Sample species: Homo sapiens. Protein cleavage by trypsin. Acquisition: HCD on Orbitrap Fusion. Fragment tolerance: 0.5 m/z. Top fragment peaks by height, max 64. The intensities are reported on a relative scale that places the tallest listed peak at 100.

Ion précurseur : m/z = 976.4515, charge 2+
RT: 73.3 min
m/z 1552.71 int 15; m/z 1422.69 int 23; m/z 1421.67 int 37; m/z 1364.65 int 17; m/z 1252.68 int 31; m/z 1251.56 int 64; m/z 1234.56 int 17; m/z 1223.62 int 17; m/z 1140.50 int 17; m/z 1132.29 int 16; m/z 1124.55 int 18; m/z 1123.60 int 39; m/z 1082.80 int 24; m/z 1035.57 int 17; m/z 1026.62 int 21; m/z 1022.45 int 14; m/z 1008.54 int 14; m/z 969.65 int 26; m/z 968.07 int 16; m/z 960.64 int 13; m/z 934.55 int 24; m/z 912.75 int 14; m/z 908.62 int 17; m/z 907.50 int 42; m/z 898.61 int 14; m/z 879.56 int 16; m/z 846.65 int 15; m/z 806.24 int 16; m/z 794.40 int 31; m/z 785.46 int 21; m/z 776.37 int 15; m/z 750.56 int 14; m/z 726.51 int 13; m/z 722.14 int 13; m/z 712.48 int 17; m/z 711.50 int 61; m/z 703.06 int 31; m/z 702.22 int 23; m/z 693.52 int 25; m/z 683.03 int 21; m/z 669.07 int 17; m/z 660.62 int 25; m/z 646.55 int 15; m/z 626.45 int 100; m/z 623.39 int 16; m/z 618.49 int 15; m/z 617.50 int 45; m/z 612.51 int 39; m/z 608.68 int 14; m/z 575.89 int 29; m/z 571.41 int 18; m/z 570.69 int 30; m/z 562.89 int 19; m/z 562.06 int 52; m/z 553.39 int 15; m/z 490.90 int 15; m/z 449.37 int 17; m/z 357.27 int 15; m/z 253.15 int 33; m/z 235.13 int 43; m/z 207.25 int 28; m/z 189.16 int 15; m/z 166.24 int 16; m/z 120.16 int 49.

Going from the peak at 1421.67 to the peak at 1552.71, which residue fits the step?
A residue mass of 131.04, that of methionine (M), matches the observed gap of 131.04.

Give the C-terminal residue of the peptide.
Phenylalanine, symbol F.

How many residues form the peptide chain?
A total of 17 residues.

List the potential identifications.
TPGTWNHITDQIGMFSF (near certain, 99%)

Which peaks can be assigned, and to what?
120.16 = imm F, 166.24 = y1, 235.13 = y2-H2O, 253.15 = y2, 357.27 = b4, 626.45 = b11 2+, 683.03 = b12 2+, 711.50 = b13 2+, 776.37 = b7-H2O, 794.40 = b7, 907.50 = b8, 908.62 = b8 13C, 1008.54 = b9, 1123.60 = b10, 1124.55 = b10 13C, 1223.62 = a11, 1234.56 = b11-NH3, 1251.56 = b11, 1252.68 = b11 13C, 1364.65 = b12, 1421.67 = b13, 1422.69 = b13 13C, 1552.71 = b14

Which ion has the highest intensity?
The peak at m/z 626.45 is b11 2+: the first 11 residues (TPGTWNHITDQ), charge 2+.

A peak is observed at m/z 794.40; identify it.
m/z 794.40 is identified as b7, representing the first 7 residues (TPGTWNH), charge 1+.

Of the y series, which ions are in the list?
y1 and y2.

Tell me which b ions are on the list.
b4, b7, b8, b9, b10, b11, b12, b13 and b14.